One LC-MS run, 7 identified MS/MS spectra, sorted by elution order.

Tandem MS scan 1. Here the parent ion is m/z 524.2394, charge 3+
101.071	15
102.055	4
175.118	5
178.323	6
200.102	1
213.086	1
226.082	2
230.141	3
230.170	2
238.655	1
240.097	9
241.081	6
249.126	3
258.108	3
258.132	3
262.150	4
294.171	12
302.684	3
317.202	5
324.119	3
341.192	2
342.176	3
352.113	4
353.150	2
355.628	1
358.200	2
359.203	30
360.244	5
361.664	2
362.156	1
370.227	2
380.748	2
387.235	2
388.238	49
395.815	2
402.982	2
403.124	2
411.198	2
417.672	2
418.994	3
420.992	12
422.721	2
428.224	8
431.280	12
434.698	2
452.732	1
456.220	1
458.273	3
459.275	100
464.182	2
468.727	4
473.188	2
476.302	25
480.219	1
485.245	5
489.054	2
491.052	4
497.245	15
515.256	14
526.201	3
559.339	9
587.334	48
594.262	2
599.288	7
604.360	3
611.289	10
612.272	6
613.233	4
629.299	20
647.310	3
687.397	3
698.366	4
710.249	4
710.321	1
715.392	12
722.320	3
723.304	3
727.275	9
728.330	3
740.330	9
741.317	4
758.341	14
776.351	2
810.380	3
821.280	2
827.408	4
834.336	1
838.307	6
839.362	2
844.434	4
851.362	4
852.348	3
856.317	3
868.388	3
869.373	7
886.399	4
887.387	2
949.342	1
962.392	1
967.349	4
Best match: [TMT6plex]-SAAQQENSS[Phospho]PSR
Probability correct: 0.99
Peaks accounted for: 101.071 immonium Q, 102.055 immonium E, 175.118 y1, 200.102 internal AQ, 230.170 cleaved tag, 240.097 internal QE-H2O, 258.108 internal QE, 258.132 y5-H3PO4²⁺, 262.150 y2, 317.202 b1, 341.192 y3-H2O, 342.176 y3-NH3, 355.628 y6-NH3²⁺, 359.203 y3, 360.244 a2, 370.227 b2-H2O, 388.238 b2, 428.224 y4-H3PO4, 431.280 a3, 459.275 b3, 515.256 y5-H3PO4, 526.201 y4, 559.339 a4, 587.334 b4, 613.233 y5, 629.299 y6-H3PO4, 687.397 a5, 698.366 b5-NH3, 710.249 y6-NH3, 715.392 b5, 727.275 y6, 758.341 y7-H3PO4, 827.408 b6-NH3, 838.307 y7-H2O, 844.434 b6, 856.317 y7, 886.399 y8-H3PO4, 967.349 y8-NH3

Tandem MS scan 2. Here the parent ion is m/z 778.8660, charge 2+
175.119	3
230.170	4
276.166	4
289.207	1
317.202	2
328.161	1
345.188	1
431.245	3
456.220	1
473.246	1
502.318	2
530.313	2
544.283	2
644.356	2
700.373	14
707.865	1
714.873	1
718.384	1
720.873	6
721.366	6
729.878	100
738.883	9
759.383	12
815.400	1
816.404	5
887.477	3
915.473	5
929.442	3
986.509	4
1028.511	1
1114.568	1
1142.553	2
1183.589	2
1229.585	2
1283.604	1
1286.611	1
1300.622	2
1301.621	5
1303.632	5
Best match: [TMT6plex]-SNVNDGVAQS[Phospho]TR
Probability correct: 0.98
Peaks accounted for: 175.119 y1, 230.170 cleaved tag, 276.166 y2, 289.207 a1, 317.202 b1, 328.161 internal NVN, 345.188 y3-H3PO4, 431.245 b2, 473.246 y4-H3PO4, 502.318 a3, 530.313 b3, 544.283 y5-H3PO4, 644.356 b4, 700.373 y7-H3PO4, 729.878 precursor-H3PO4²⁺, 759.383 b5, 815.400 y8-H3PO4, 816.404 b6, 887.477 a7, 915.473 b7, 929.442 y9-H3PO4, 986.509 b8, 1028.511 y10-H3PO4, 1114.568 b9, 1142.553 y11-H3PO4, 1183.589 b10-H3PO4

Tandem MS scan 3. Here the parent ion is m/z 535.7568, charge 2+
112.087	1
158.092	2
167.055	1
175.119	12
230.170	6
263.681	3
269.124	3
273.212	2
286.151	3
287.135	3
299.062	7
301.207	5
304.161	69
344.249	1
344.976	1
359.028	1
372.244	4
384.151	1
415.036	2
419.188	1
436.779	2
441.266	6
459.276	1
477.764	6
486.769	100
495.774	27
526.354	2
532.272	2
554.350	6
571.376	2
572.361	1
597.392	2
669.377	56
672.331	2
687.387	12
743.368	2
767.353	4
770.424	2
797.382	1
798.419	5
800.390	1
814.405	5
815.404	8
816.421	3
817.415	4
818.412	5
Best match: [TMT6plex]-AAS[Phospho]LDER
Probability correct: 0.99
Peaks accounted for: 112.087 immonium R-NH3, 158.092 y1-NH3, 175.119 y1, 230.170 cleaved tag, 273.212 a1, 286.151 y2-H2O, 287.135 y2-NH3, 301.207 b1, 304.161 y2, 344.249 a2, 372.244 b2, 419.188 y3, 441.266 b3-H3PO4, 486.769 precursor-H3PO4²⁺, 532.272 y4, 554.350 b4-H3PO4, 669.377 b5-H3PO4, 672.331 y6-H3PO4, 767.353 b5, 798.419 b6-H3PO4

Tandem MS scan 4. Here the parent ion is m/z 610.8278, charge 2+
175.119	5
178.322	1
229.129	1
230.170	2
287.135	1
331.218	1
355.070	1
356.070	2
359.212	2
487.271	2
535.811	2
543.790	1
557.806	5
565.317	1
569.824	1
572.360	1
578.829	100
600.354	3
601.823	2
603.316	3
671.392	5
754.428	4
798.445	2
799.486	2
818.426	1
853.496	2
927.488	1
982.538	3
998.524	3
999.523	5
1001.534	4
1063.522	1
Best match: [TMT6plex]-EQLAM[Oxidation]VER
Probability correct: 0.90
Peaks accounted for: 175.119 y1, 230.170 cleaved tag, 287.135 y2-NH3, 331.218 a1, 359.212 b1, 487.271 b2, 572.360 a3, 578.829 precursor-CH4SO²⁺, 600.354 b3, 601.823 precursor-H2O²⁺, 671.392 b4, 754.428 b5-CH4SO, 798.445 y7-CH4SO, 818.426 b5, 853.496 b6-CH4SO, 982.538 b7-CH4SO

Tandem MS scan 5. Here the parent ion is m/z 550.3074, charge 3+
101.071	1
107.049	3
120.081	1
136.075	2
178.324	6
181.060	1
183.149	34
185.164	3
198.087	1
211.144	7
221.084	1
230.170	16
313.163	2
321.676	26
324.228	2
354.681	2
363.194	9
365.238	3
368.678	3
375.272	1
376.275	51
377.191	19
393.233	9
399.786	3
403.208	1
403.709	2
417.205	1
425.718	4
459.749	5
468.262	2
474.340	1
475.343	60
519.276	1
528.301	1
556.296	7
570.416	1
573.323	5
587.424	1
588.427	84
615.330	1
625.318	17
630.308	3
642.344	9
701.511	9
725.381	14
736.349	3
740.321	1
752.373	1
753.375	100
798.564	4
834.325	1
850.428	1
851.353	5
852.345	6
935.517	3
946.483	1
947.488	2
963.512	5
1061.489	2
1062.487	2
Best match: [TMT6plex]-YYS[Phospho]QPILVK[TMT6plex]
Probability correct: 0.99
Peaks accounted for: 101.071 immonium Q, 136.075 immonium Y, 183.149 internal PI-CO, 211.144 internal PI, 230.170 cleaved tag, 324.228 internal PIL, 365.238 a1, 376.275 y1, 393.233 b1, 399.786 y5²⁺, 475.343 y2, 528.301 a2, 556.296 b2, 570.416 y3-H2O, 588.427 y3, 625.318 b3-H3PO4, 701.511 y4, 753.375 b4-H3PO4, 798.564 y5, 834.325 b4-NH3, 850.428 b5-H3PO4, 851.353 b4, 963.512 b6-H3PO4, 1061.489 b6, 1062.487 b6+i

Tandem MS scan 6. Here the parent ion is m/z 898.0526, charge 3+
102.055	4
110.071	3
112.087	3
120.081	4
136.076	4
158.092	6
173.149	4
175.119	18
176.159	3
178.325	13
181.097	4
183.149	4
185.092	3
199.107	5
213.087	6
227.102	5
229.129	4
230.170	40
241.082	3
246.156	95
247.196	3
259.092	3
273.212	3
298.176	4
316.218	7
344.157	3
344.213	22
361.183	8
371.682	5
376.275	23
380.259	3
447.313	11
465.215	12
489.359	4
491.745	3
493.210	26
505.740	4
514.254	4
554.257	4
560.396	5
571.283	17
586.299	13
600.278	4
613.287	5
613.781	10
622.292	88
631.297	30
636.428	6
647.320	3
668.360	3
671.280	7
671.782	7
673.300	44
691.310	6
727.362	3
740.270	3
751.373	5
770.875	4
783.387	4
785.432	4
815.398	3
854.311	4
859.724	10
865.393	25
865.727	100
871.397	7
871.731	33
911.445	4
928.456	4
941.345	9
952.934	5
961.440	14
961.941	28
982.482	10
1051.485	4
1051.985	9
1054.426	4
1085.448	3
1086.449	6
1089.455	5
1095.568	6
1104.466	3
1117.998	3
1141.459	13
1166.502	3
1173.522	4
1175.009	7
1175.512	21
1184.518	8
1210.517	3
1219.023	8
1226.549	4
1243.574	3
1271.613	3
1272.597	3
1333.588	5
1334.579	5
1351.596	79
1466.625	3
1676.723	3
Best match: [TMT6plex]-NC[Methylthio]PT[Phospho]PTRTDPISLSNC[Methylthio]TEDAR
Probability correct: 0.85
Next best: [TMT6plex]-NC[Methylthio]PTPT[Phospho]RTDPISLSNC[Methylthio]TEDAR, probability 0.10
Same sequence; the site is what is uncertain.
Peaks accounted for for the leading candidate: 102.055 immonium E, 112.087 immonium R-NH3, 158.092 y1-NH3, 175.119 y1, 181.097 y3²⁺, 185.092 internal DP-CO, 199.107 internal PT, 213.087 internal DP, 229.129 y2-NH3, 230.170 cleaved tag, 246.156 y2, 298.176 internal PIS, 316.218 a1, 344.157 y3-NH3, 344.213 b1, 361.183 y3, 465.215 a2, 493.210 b2, 514.254 b7-H3PO4²⁺, 571.283 internal PTRTD, 622.292 b9-H3PO4²⁺, 671.280 b9²⁺, 671.782 b9²⁺+i, 673.300 b4-H3PO4, 727.362 b11-H3PO4²⁺, 740.270 y6, 770.875 b12-H3PO4²⁺, 854.311 y7, 865.393 precursor-H3PO4³⁺, 871.397 b6-H3PO4, 941.345 y8, 952.934 y17-NH3²⁺, 961.440 y17²⁺, 961.941 y17²⁺+i, 1051.485 y19-H3PO4²⁺, 1051.985 y19-H3PO4²⁺+i, 1054.426 y9, 1141.459 y10, 1175.009 b19-H3PO4²⁺, 1243.574 b9-H3PO4, 1333.588 y12-H2O, 1334.579 y12-NH3, 1351.596 y12, 1466.625 y13

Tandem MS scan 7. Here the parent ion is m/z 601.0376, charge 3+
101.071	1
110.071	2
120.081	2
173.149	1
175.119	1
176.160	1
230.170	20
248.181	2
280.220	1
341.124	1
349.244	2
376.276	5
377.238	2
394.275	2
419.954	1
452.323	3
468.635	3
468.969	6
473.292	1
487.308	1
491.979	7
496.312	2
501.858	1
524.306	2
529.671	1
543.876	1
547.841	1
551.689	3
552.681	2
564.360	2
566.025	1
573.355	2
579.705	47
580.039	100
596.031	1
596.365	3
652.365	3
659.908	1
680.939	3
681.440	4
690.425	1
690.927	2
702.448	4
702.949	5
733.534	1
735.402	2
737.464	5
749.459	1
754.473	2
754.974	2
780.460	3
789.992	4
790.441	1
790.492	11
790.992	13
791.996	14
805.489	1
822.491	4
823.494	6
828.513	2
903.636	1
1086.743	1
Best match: [TMT6plex]-FFQM[Oxidation]VGLK[TMT6plex]K[TMT6plex]
Probability correct: 0.90
Peaks accounted for: 101.071 immonium Q, 120.081 immonium F, 230.170 cleaved tag, 349.244 a1, 376.276 y1, 377.238 b1, 452.323 y4²⁺, 496.312 a2, 501.858 y5²⁺, 524.306 b2, 579.705 precursor-CH4SO³⁺, 652.365 b3, 733.534 y2, 735.402 b4-CH4SO, 903.636 y4

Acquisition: The material is from Mus musculus. The sample: strain: C57BL/6J; material: quadriceps muscle; extract: TiO2 phosphopeptide enrichment (acetyl-lysine flow-through); sex: female; mixed groups: young, aged, aged + Corylin, pooled reference. The proteins underwent trypsin digestion. Acquisition instrument: Orbitrap Fusion Lumos.